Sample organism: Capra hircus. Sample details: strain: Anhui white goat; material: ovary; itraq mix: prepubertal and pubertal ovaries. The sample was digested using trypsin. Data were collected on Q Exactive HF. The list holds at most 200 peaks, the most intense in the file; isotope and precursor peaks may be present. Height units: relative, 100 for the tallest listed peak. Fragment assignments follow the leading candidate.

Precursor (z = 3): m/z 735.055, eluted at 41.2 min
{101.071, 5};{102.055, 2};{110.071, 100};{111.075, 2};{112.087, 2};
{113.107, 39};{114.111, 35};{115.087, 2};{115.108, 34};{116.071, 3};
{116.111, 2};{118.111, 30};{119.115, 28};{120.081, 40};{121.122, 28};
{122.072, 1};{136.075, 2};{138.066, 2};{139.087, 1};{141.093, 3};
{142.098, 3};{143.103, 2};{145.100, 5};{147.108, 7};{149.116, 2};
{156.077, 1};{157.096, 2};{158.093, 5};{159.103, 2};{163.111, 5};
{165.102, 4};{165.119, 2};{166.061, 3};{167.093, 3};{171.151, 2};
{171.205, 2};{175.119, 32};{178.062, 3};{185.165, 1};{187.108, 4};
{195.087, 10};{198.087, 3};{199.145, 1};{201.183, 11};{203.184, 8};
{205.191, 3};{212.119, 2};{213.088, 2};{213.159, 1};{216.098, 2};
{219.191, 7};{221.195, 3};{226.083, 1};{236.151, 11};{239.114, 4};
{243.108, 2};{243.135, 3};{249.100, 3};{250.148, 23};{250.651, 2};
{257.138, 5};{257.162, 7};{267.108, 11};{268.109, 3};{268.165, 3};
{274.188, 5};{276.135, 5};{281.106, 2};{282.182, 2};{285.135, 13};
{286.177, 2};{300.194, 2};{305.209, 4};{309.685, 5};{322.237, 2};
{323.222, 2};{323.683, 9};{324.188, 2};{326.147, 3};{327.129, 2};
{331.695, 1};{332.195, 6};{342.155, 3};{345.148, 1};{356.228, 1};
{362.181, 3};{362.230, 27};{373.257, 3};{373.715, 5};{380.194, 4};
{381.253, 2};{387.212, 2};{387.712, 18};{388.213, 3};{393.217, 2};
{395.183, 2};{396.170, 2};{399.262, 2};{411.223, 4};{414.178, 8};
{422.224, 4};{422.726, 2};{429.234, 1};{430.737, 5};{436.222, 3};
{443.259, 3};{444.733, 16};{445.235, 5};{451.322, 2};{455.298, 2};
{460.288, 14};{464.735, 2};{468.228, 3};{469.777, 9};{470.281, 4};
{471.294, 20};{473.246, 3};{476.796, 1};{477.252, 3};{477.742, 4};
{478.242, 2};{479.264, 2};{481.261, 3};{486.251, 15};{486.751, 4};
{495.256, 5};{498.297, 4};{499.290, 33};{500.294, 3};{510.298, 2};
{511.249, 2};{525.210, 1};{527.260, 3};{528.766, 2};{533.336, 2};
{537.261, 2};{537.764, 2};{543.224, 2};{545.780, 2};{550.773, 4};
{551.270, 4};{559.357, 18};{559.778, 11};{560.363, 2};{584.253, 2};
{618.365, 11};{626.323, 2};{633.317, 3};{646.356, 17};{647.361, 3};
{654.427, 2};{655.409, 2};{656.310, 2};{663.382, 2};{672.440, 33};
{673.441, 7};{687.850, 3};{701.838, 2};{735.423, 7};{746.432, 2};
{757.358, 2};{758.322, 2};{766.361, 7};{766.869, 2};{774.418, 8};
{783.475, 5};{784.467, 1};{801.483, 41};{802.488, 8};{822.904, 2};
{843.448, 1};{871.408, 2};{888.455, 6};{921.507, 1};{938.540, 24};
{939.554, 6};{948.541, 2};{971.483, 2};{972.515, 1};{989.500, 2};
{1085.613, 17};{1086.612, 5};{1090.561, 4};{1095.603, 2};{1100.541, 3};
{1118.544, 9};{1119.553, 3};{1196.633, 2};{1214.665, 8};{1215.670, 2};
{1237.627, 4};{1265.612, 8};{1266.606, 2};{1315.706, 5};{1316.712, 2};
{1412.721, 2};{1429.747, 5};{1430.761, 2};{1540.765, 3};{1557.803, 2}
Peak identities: 101.071 = Q immonium, 102.055 = E immonium, 110.071 = H immonium, 111.075 = H immonium iso1, 112.087 = R-NH3 immonium, 113.107 = tag reporter, 114.111 = tag reporter, 115.108 = tag reporter, 116.111 = tag reporter, 118.111 = tag reporter, 119.115 = tag reporter, 121.122 = tag reporter, 158.093 = y1-NH3, 175.119 = y1, 185.165 = int. LV-CO, 187.108 = int. VS, 198.087 = int. NT-H2O, 199.145 = int. VV, 213.159 = int. LV, 216.098 = int. NT, 239.114 = int. HE-CO, 243.108 = int. QN, 243.135 = int. EL, 249.100 = int. HE-H2O, 250.148 = b2 2+, 250.651 = b2 2+ iso1, 257.138 = int. HF-CO, 257.162 = y2-NH3, 267.108 = int. HE, 268.109 = int. HE iso1, 268.165 = int. VSV-H2O, 274.188 = y2, 276.135 = int. FQ, 285.135 = int. HF, 286.177 = int. VSV, 323.683 = b3 2+, 324.188 = b3 2+ iso1, 356.228 = y3-NH3, 362.181 = int. HEL-H2O, 362.230 = b1, 373.257 = y3, 380.194 = int. HEL, 387.712 = b4 2+, 388.213 = b4 2+ iso1, 399.262 = int. LVSV, 414.178 = int. EFH, 429.234 = int. ELVS, 436.222 = b5-NH3 2+, 443.259 = y4-NH3, 444.733 = b5 2+, 445.235 = b5 2+ iso1, 460.288 = y4, 469.777 = y8 2+, 470.281 = y8 2+ iso1, 471.294 = a2, 486.251 = b6-H2O 2+, 486.751 = b6-H2O 2+ iso1, 495.256 = b6 2+, 499.290 = b2, 500.294 = b2 iso1, 527.260 = int. FHEL, 550.773 = b7-H2O 2+, 551.270 = b7-H2O 2+ iso1, 559.357 = y5, 559.778 = b7 2+, 560.363 = y5 iso1, 618.365 = a3, 633.317 = b8 2+, 646.356 = b3, 647.361 = b3 iso1, 654.427 = y6-H2O, 655.409 = y6-NH3, 672.440 = y6, 673.441 = y6 iso1, 701.838 = b9 2+, 757.358 = b10-H2O 2+, 766.361 = b10 2+, 766.869 = b10 2+ iso1, 774.418 = b4, 783.475 = y7-H2O, 784.467 = y7-NH3, 801.483 = y7, 802.488 = y7 iso1, 822.904 = b11 2+, 888.455 = b5, 921.507 = y8-NH3, 938.540 = y8, 971.483 = b6-H2O, 989.500 = b6, 1085.613 = y9, 1086.612 = y9 iso1, 1090.561 = a7, 1100.541 = b7-H2O, 1118.544 = b7, 1119.553 = b7 iso1, 1196.633 = y10-H2O, 1214.665 = y10, 1215.670 = y10 iso1, 1237.627 = a8, 1265.612 = b8, 1266.606 = b8 iso1, 1315.706 = y11, 1316.712 = y11 iso1, 1412.721 = y12-NH3, 1429.747 = y12, 1430.761 = y12 iso1, 1540.765 = y13-NH3, 1557.803 = y13
Proposed peptide: (itraq8)-GHFQNTEFHELVSVVR 99%
Modified residues: an iTRAQ 8-plex tag on the N-terminus
Elemental formula: C92[13C]7H151N28[15N]O28
Monoisotopic mass: 2202.1489 Da
Explained intensity: 76%
Bonds covered: 15 of 15
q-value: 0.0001
Source protein: Serine hydrolase RBBP9 (RBBP9, A0A452FWR4)
Organism: Capra hircus
Measured neutral mass: 2202.143 Da
Residues whose order the peaks leave open: none